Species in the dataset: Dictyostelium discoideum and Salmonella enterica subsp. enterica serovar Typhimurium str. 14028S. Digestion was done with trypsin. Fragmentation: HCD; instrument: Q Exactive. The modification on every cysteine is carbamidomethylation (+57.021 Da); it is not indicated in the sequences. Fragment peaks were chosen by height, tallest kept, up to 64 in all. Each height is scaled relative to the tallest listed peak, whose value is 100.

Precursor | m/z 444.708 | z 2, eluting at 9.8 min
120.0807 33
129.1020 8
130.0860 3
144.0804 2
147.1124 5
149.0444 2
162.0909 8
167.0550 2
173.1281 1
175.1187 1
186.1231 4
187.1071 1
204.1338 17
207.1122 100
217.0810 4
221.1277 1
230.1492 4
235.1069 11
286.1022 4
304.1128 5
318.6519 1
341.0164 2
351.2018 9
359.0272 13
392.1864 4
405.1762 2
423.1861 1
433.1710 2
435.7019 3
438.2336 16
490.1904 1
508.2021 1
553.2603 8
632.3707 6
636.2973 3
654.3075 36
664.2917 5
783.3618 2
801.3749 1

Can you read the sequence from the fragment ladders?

The precursor, m/z 444.708 with charge state 2+, has neutral mass 887.401 Da.

y ladder, read from the C-terminal end, beginning with water plus a proton (19.018):
y1 147.1124: +128.0946 = K
y2 204.1338: +57.0214 = G
y3 351.2018: +147.0680 = F
y4 438.2336: +87.0318 = S
y5 553.2603: +115.0267 = D
y6 654.3075: +101.0472 = T
y7 801.3749: +147.0674 = F
Interval from the last y ion to the full peptide (MH+): 87.03 = S

matched_peptide = SFTDSFGK; calculated_mass = 887.402 Da.

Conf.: 99%
Ions assigned: 120.0807 = imm F, 129.1020 = y(1)-H2O+, 130.0860 = y(1)-NH3+, 147.1124 = y(1)+, 186.1231 = y(2)-H2O+, 187.1071 = y(2)-NH3+, 204.1338 = y(2)+, 207.1122 = a(2)+, 217.0810 = internal TD, 235.1069 = b(2)+, 286.1022 = internal TDS-H2O, 304.1128 = internal TDS, 318.6519 = y(6)-H2O++, 351.2018 = y(3)+, 392.1864 = y(7)-H2O++, 433.1710 = b(4)-H2O+, 435.7019 = parent-H2O++, 438.2336 = y(4)+, 553.2603 = y(5)+, 636.2973 = y(6)-H2O+, 654.3075 = y(6)+, 783.3618 = y(7)-H2O+, 801.3749 = y(7)+